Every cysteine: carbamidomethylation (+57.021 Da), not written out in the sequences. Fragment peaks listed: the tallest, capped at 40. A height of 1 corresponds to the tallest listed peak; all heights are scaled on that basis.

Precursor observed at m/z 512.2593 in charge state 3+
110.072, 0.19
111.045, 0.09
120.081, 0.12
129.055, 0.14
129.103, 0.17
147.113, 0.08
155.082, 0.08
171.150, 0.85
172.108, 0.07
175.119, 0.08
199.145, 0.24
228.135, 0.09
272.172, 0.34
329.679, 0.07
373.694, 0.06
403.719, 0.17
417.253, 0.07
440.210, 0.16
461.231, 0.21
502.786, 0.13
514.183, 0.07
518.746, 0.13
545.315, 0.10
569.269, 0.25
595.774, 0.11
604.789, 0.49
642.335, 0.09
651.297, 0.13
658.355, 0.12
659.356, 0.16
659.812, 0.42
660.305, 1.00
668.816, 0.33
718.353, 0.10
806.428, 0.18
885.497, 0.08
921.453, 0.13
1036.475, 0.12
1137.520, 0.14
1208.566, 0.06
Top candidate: VVQATDDFNQNRK
Probability: 99%
Modified residues: none
Monoisotopic mass: 1533.7536 Da
Precursor mass error: +1.6 ppm
Intensity explained: 76%
From protein: Interleukin-1 receptor-associated kinase-like 2 (IRAK2, O43187)
Protein's organism: Homo sapiens
Measured neutral mass: 1533.756 Da
Ion assignments:
y(1)	147.113
y(3)	417.253
y(4)	545.315
y(5)	659.356
y(6)	806.428
y(6)^2+	403.719
y(7)	921.453
y(7)^2+	461.231
y(8)	1036.475
y(8)^2+	518.746
y(9)	1137.520
y(9)^2+	569.269
y(10)	1208.566
y(10)^2+	604.789
y(11)^2+	668.816
y(12)^2+	718.353
b(2)	199.145
y(1)-18	129.103
y(5)-17	642.335
y(10)-18^2+	595.774
y(11)-18^2+	659.812
y(11)-17^2+	660.305
a(2)	171.150
int. VQ	228.135
F immonium	120.081

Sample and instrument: The specimen is from Homo sapiens. Method used for fragmentation: HCD.